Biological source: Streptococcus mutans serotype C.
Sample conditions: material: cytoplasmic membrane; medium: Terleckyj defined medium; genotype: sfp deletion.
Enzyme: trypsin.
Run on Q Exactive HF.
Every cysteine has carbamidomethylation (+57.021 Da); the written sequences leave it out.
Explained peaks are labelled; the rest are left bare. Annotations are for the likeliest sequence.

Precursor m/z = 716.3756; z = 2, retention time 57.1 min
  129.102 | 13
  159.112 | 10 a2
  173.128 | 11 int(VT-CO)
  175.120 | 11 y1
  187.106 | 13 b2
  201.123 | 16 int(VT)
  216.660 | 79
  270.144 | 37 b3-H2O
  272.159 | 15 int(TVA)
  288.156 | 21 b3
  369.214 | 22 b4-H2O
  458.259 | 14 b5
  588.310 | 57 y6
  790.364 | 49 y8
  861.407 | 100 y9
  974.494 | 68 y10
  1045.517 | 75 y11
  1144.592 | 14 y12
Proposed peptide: SVTVAIASDAGIGDR
Est. probability: 99%
Modifications: none
Chemical formula: C59H102N18O23
Precursor error: +0.1 ppm
Matched intensity: 85%
Backbone bonds with an ion: 8 of 14
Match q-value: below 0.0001
Protein: P-type Ca(2+) transporter (IGS65_004415, A0AAX1K4V7)
Position in protein: 184-198
Observed mass: 1430.737 Da